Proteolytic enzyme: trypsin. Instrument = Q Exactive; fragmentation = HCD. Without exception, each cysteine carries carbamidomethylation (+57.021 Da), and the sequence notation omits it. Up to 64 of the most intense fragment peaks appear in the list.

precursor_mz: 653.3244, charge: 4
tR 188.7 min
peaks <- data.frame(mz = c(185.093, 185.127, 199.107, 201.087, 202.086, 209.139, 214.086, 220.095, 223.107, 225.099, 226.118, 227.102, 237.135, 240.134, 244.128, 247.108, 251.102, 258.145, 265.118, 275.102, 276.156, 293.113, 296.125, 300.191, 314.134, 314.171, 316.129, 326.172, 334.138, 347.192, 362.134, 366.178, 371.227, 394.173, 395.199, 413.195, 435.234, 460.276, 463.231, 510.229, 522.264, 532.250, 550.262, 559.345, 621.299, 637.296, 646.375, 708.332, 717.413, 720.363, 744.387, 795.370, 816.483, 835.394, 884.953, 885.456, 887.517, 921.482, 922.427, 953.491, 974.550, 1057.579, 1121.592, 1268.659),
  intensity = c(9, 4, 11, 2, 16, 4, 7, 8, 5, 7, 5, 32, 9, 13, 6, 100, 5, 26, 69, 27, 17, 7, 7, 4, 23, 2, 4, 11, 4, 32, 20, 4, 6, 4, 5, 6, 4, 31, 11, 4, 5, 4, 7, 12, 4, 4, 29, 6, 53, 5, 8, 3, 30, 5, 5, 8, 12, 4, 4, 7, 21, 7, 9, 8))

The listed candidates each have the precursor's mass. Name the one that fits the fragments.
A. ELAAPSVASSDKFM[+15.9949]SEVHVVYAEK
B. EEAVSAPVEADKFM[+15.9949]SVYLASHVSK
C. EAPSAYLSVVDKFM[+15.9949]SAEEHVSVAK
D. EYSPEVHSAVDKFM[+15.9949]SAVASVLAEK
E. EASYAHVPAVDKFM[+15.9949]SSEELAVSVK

(D)

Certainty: 99%
What each peak is: 265.118 -> a2; 717.413 -> y7; 227.102 -> int(PE); 347.192 -> y3; 460.276 -> y4; 816.483 -> y8; 646.375 -> y6; 275.102 -> b2-H2O; 258.145 -> y2-H2O; 314.134 -> int(SPE); 974.550 -> y10; 362.134 -> b3-H2O; 276.156 -> y2; 887.517 -> y9; 559.345 -> y5; 463.231 -> int(PEVH); 199.107 -> int(PE-CO); 326.172 -> int(PEV); 237.135 -> int(VH); 1121.592 -> y11; 185.093 -> int(SP); 1268.659 -> y12; 744.387 -> y21³⁺; 885.456 -> y17²⁺ M+1; 550.262 -> b10²⁺; 953.491 -> y18²⁺; 225.099 -> int(HS); 293.113 -> b2; 296.125 -> int(SPE-H2O); 244.128 -> int(DK); 371.227 -> int(ASVL); 884.953 -> y17²⁺; 223.107 -> int(YS-CO); 251.102 -> int(YS); 185.127 -> int(LA); 621.299 -> int(PEVHSA); 209.139 -> int(VH-CO); 300.191 -> int(SVL); 366.178 -> int(EVH); 314.171 -> int(LAE); 201.087 -> int(AE)